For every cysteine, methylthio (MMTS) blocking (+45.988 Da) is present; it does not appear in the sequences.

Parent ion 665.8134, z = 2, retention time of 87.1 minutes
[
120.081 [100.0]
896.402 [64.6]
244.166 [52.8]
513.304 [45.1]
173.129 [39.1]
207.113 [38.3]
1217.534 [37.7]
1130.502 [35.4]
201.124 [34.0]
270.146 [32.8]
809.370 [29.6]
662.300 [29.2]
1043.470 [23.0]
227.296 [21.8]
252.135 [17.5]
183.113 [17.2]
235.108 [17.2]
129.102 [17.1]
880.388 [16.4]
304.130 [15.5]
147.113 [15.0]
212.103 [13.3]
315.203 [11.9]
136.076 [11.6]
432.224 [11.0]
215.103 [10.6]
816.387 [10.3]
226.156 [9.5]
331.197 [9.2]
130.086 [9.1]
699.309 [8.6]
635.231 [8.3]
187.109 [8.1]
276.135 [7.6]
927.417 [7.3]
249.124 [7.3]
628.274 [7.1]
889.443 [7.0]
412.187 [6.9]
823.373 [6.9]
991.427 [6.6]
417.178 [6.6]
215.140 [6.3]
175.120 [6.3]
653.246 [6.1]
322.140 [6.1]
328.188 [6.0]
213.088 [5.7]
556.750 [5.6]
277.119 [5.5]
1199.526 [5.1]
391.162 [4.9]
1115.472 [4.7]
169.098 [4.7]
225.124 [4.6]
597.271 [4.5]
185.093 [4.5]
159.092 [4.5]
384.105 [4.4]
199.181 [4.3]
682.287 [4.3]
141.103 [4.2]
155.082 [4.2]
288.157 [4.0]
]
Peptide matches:
1. ISSFSFCPTAPK (very high, 99%)
Molecular formula: C60H91N13O17S2; Theoretical neutral mass: 1329.6097 Da; Precursor error: +1.9 ppm; Explained intensity: 71%; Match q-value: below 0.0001; Precursor neutral mass: 1329.612 Da; Order not fixed by the main ion series: P8-T9
Fragment annotation:
[
120.081 [100.0] imm. F
896.402 [64.6] y8
244.166 [52.8] y2
513.304 [45.1] y5
173.129 [39.1] a2
207.113 [38.3] internal SF-CO
1217.534 [37.7] y11
1130.502 [35.4] y10
201.124 [34.0] b2
270.146 [32.8] b3-H2O
809.370 [29.6] y7
662.300 [29.2] y6
1043.470 [23.0] y9
227.296 [21.8] unassigned
252.135 [17.5] unassigned
183.113 [17.2] b2-H2O
235.108 [17.2] internal SF
129.102 [17.1] y1-H2O
880.388 [16.4] unassigned
304.130 [15.5] internal SSF-H2O
147.113 [15.0] y1
212.103 [13.3] unassigned
315.203 [11.9] y3
136.076 [11.6] unassigned
432.224 [11.0] unassigned
215.103 [10.6] unassigned
816.387 [10.3] unassigned
226.156 [9.5] y2-H2O
331.197 [9.2] unassigned
130.086 [9.1] y1-NH3
699.309 [8.6] unassigned
635.231 [8.3] unassigned
187.109 [8.1] unassigned
276.135 [7.6] unassigned
927.417 [7.3] unassigned
249.124 [7.3] unassigned
628.274 [7.1] unassigned
889.443 [7.0] unassigned
412.187 [6.9] unassigned
823.373 [6.9] unassigned
991.427 [6.6] unassigned
417.178 [6.6] unassigned
215.140 [6.3] unassigned
175.120 [6.3] unassigned
653.246 [6.1] unassigned
322.140 [6.1] internal SSF
328.188 [6.0] unassigned
213.088 [5.7] unassigned
556.750 [5.6] y10-H2O^2
277.119 [5.5] unassigned
1199.526 [5.1] y11-H2O
391.162 [4.9] unassigned
1115.472 [4.7] unassigned
169.098 [4.7] internal AP
225.124 [4.6] unassigned
597.271 [4.5] unassigned
185.093 [4.5] unassigned
159.092 [4.5] unassigned
384.105 [4.4] internal SFC
199.181 [4.3] unassigned
682.287 [4.3] unassigned
141.103 [4.2] internal AP-CO
155.082 [4.2] unassigned
288.157 [4.0] b3
]

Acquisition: The sample under study is from Arabidopsis thaliana. Seedlings in ½ MS or nitrogen-free ½ MS overnight, 50 µM biotin 1 h; streptavidin pull-down, on-bead trypsin digestion; nanoLC C18 120 min gradient, Orbitrap Exploris 480 DDA with FAIMS (CV −45/−60/−75 V). The sample: strain: Col-0; material: seedlings, 7-day-old; extract: streptavidin pull-down of biotinylated proteins, on-bead trypsin digest. The digesting enzyme was trypsin. Spectra were recorded on Orbitrap Exploris 480 using HCD fragmentation.